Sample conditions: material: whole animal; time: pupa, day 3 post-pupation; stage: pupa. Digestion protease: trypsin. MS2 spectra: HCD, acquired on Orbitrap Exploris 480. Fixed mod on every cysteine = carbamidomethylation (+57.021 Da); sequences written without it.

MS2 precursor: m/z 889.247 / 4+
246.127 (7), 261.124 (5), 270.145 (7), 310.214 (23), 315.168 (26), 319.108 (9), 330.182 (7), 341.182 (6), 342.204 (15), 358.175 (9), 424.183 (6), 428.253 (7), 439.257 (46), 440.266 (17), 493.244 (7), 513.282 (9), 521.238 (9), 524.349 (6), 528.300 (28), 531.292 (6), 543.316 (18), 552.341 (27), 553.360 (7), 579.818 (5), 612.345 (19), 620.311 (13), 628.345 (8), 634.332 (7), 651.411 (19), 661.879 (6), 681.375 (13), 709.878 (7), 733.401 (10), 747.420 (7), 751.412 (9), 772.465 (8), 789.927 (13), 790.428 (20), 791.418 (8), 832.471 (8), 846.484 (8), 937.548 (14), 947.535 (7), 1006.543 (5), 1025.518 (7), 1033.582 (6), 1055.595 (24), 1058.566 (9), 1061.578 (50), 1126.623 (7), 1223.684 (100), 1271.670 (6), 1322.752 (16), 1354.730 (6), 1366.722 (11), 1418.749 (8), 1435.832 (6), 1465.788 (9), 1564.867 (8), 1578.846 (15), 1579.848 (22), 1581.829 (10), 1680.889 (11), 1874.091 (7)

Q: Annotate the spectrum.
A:
| m/z | ion |
|---|---|
| 543.32 | y5+ |
| 772.47 | y7+ +TK |
| 1055.60 | y9+ +PW |
| 528.30 | y9++ |
| 1126.62 | y10+ +A |
| 1223.68 | y11+ +P |
| 612.35 | y11++ |
| 1322.75 | y12+ +V |
| 661.88 | y12++ |
| 1435.83 | y13+ +I |
| 1564.87 | y14+ +E |
| 832.47 | y15++ +V |
| 1874.09 | y17+ +PL |
| 937.55 | y17++ |
| 315.17 | b3+ +SQV |
| 428.25 | b4+ +I |
| 751.41 | b7+ +VSH |
| 947.54 | b9+ +PV |
| 1061.58 | b10+ +N |
| 531.29 | b10++ |
| 579.82 | b11++ +P |
| 628.35 | b12++ +P |
| 1418.75 | b13+ +Y |
| 709.88 | b13++ |
| 1680.89 | b15+ +YV |
| 733.40 | b7-H2O+ |
| 1033.58 | a10+ |
| 261.12 | PY internal |
| 310.21 | VPL internal |
| 342.20 | LVE internal |
| 358.18 | PPY internal |
| 439.26 | PLVE internal |
| 513.28 | PWTK internal |
| 521.24 | PPYY internal |
| 552.34 | PLVEI internal |
| 620.31 | PPYYV internal |
| 651.41 | PLVEIV internal |
| 681.38 | PAPWTK internal |

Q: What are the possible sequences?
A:
#1 SQVIVSHPVNPPYYVPLVEIVPAPWTKPEVAK (99%)